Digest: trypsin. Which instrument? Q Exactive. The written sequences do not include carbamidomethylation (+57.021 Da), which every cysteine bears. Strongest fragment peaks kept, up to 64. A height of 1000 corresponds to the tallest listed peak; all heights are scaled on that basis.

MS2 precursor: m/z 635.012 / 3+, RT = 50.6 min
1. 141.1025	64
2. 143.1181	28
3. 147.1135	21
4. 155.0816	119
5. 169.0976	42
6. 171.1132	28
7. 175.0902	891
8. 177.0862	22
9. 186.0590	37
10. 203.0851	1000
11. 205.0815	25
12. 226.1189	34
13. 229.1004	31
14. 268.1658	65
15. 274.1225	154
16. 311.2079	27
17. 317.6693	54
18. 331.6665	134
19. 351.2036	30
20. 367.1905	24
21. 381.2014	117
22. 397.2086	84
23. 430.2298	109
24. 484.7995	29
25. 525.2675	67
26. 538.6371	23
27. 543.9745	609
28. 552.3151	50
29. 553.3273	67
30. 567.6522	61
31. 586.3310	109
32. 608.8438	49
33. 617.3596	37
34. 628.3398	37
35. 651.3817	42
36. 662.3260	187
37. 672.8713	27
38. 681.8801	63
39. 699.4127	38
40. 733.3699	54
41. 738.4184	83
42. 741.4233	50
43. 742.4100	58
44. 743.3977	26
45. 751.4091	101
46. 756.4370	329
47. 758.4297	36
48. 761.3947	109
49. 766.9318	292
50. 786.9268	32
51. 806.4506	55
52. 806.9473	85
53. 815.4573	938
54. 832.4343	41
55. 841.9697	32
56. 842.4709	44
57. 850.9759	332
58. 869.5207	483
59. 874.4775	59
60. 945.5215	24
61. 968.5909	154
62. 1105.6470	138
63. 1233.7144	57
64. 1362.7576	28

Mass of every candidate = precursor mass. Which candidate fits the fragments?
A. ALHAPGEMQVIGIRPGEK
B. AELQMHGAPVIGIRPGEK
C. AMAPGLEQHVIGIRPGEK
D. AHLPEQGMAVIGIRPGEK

Option C, AMAPGLEQHVIGIRPGEK.

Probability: 99%
Marked peaks: 141.10 [int(AP-CO)]; 143.12 [int(GL-CO)]; 147.11 [y1]; 155.08 [int(PG)]; 169.10 [int(AP)]; 171.11 [int(GL)]; 175.09 [a2]; 203.09 [b2]; 226.12 [int(APG)]; 268.17 [int(PGL)]; 274.12 [b3]; 397.21 [int(PGLE)]; 430.23 [y4]; 484.80 [y9^2]; 525.27 [int(PGLEQ)]; 543.97 [y15^3]; 553.33 [y10^2]; 567.65 [y16^3]; 586.33 [y5]; 608.84 [y11-NH3^2]; 617.36 [y11^2]; 662.33 [int(PGLEQH)]; 672.87 [y12-H2O^2]; 681.88 [y12^2]; 699.41 [y6]; 738.42 [y13^2]; 756.44 [y7]; 766.93 [y14^2]; 806.45 [y15-H2O^2]; 806.95 [y15-NH3^2]; 815.46 [y15^2]; 841.97 [y16-H2O^2]; 842.47 [y16-NH3^2]; 850.98 [y16^2]; 869.52 [y8]; 968.59 [y9]; 1105.65 [y10]; 1233.71 [y11]; 1362.76 [y12]